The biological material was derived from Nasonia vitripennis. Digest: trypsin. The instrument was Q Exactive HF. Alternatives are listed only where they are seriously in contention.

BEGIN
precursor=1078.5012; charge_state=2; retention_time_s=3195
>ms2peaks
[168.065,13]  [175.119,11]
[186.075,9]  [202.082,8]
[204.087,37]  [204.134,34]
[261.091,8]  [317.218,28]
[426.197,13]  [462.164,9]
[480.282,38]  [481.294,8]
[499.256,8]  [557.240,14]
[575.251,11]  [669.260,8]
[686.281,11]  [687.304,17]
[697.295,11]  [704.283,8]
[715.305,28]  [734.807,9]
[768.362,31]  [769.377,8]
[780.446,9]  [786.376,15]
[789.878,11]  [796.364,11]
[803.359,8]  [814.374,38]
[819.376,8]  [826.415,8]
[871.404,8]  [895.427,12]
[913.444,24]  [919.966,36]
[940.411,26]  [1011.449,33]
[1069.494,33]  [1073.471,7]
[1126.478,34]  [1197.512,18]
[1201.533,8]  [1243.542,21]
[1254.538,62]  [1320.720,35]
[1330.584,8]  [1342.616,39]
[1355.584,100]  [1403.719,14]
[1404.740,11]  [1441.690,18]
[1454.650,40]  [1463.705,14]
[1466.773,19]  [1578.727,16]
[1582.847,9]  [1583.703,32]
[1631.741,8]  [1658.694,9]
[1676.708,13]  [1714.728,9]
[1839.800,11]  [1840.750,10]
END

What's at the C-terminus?
It is lysine (K).

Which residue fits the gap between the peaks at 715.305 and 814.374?
With a residue mass of 99.068, valine (V) matches the gap of 99.069.

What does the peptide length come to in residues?
18 residues long.

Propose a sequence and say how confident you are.
EGVEYHVVC(+57.02)QEC(+57.02)SVYLGK
How sure: probable, 90%

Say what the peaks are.
y11 (1342.616) | y4 (480.282) | b7 (814.374) | y2 (204.134) | p-H2O²⁺ (1069.494) | y3 (317.218) | b6 (715.305) | b8 (913.444) | y10 (1243.542) | y12 (1441.690) | y13 (1578.727) | a7 (786.376) | b14 (1676.708) | b8-H2O (895.427) | y13²⁺ (789.878) | b6-H2O (697.295) | b7-H2O (796.364) | b14-H2O (1658.694) | b10 (1201.533) | b11 (1330.584) | y14²⁺ (871.404) | y7 (826.415) | b9 (1073.471)
Looks chimeric with: ELSNMEVTGADAGDSSSANFR (2+), giving y1 (175.119) | b5 (575.251) | y7 (768.362) | b7 (803.359) | y9 (940.411) | y10 (1011.449) | y11 (1126.478) | y12 (1197.512) | y13 (1254.538) | y14 (1355.584) | y15 (1454.650) | y16 (1583.703) | y17 (1714.728)